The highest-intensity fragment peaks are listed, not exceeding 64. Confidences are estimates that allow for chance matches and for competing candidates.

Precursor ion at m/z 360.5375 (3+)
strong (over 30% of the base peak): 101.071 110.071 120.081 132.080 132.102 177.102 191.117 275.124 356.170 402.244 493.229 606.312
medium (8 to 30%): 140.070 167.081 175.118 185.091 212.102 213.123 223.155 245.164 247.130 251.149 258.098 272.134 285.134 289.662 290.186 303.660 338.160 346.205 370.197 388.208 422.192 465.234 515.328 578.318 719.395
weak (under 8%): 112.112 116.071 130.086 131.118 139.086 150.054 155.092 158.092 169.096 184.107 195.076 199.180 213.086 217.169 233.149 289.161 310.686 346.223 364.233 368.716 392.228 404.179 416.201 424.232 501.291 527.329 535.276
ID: AFHHLLQTL, confident
PTMs: none
Monoisotopic mass: 1078.5924 Da
Precursor error: -1.6 ppm
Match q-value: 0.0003
Cleavage: one end was not made by the enzyme
Labelled peaks:
- y1 +L, 132.102
- y2 +T, 233.149
- b3 +AFH, 356.170
- b4 +H, 493.229
- b5 +L, 606.312
- b5^2, 303.660
- b6 +L, 719.395
- b7^2 +Q, 424.232
- b3-18, 338.160
- a2, 191.117
- a4, 465.234
- a5, 578.318
- int. HLL, 364.233
- int. HHL, 388.208
- int. FHH, 422.192
- int. HHLL, 501.291
- int. FHHL, 535.276
- immonium Q, 101.071
- immonium H, 110.071
- immonium F, 120.081

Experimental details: The biological material was derived from Rattus norvegicus. Sample details: method: nanoLC-MS/MS, data-dependent acquisition, label-free. Digest: trypsin.